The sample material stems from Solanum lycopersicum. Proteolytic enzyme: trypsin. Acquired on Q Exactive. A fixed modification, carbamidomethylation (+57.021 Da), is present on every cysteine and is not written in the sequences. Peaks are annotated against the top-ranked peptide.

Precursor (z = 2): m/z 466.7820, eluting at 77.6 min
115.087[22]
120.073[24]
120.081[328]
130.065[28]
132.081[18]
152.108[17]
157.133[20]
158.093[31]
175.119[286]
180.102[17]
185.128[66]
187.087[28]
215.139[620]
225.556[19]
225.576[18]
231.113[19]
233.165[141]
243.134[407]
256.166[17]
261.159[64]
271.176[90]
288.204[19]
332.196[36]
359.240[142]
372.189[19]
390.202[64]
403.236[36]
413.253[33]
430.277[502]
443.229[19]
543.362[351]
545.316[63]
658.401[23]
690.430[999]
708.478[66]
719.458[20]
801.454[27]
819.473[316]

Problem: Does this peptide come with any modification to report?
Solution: None to report.

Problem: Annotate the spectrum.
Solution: y6 at 690.430 | a2 at 215.139 | y4 at 430.277 | b2 at 243.134 | y5 at 543.362 | imm F at 120.081 | y7 at 819.473 | y1 at 175.119 | y3 at 359.240 | internal-FL-CO at 233.165 | y2-NH3 at 271.176 | internal-LA at 185.128 | internal-FL at 261.159 | b3 at 390.202 | internal-FLAA at 403.236 | internal-FLA at 332.196 | y4-NH3 at 413.253 | y1-NH3 at 158.093 | internal-LA-CO at 157.133 | b3-H2O at 372.189 | y2 at 288.204 | internal-LAA at 256.166

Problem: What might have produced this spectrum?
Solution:
#1 LEFLAAIR (almost certain, 99%)

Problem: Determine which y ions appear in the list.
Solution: y1, y2, y3, y4, y5, y6 and y7.

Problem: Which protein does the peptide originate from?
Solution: Glutamate-1-semialdehyde 2,1-aminomutase, chloroplastic (Q40147), residues 273 to 280; number of other genes with the same peptide: 1.

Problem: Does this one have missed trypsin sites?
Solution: No missed sites.